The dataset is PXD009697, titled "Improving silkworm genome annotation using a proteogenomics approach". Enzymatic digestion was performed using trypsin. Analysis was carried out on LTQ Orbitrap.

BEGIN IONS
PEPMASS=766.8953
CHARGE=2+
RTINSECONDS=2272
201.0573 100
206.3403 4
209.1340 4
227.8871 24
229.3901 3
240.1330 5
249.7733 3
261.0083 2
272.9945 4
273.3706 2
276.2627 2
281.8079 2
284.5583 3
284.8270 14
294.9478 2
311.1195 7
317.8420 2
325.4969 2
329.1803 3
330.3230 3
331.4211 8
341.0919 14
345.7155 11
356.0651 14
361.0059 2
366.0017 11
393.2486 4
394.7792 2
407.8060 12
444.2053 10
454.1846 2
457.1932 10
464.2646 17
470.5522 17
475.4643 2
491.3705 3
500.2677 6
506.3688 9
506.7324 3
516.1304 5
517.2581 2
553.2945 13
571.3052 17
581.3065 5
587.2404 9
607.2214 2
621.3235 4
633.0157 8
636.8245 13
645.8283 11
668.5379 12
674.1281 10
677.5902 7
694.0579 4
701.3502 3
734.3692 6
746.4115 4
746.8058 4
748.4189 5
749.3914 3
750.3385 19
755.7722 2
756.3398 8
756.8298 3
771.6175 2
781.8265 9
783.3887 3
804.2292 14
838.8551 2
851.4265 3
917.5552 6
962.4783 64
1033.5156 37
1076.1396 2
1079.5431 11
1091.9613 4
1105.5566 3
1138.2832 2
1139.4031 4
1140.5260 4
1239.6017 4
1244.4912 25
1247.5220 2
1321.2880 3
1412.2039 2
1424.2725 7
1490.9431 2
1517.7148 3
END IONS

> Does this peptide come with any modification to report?
Yes: deamidation on Q8.

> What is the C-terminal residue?
Lysine, symbol K.

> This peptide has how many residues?
Its length is 13 residues.

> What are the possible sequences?
1. LEEKAPDQ[Deamidated]VEVFK [95%]

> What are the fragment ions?
y(8) (962.4783) | y(9) (1033.5156) | b(5) (571.3052) | b(5)-H2O (553.2945) | y(11)-H2O²⁺ (636.8245) | y(11)²⁺ (645.8283) | b(4) (500.2677) | y(10)²⁺ (581.3065) | b(10) (1140.5260) | b(11) (1239.6017) | y(3) (393.2486) | y(12)-H2O²⁺ (701.3502) | b(7) (783.3887) | int(EKA) (329.1803) | y(9)²⁺ (517.2581)

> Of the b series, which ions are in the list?
b4, b5, b7, b10 and b11.